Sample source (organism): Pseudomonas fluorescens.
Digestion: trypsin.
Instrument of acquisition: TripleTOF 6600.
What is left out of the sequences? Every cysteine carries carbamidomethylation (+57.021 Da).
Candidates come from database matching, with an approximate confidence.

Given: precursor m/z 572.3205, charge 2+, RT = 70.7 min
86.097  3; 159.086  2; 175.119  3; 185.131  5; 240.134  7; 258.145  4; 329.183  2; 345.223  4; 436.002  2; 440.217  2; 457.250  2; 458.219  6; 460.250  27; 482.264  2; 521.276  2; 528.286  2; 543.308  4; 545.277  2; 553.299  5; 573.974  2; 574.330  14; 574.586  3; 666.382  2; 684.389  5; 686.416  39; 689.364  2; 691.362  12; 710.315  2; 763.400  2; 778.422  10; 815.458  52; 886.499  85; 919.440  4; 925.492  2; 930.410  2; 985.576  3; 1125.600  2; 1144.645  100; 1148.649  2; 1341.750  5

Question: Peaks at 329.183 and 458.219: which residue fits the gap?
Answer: Observed difference: 129.036. Matching residue: glutamate (E). Residue mass: 129.043.

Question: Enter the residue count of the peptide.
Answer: The peptide has 11 residues.

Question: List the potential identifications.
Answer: ASVAELIDGLR
Assignment confidence: near certain
Alternative assignments: nothing close

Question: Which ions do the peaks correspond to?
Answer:
y1	175.119
y3	345.223
y4	460.250
y6	686.416
y7	815.458
y8	886.499
y9	985.576
b3	258.145
b4	329.183
b5	458.219
b7	684.389
y10-NH3++	528.286
b3-H2O	240.134
b5-H2O	440.217
b6-H2O	553.299
b7-H2O	666.382
imm. L/I	86.097

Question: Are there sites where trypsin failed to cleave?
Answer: None were missed.

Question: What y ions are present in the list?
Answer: y1, y3, y4, y6, y7, y8 and y9.

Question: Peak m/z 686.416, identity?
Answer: m/z 686.416 is y6: the last 6 residues (LIDGLR), charge 1+.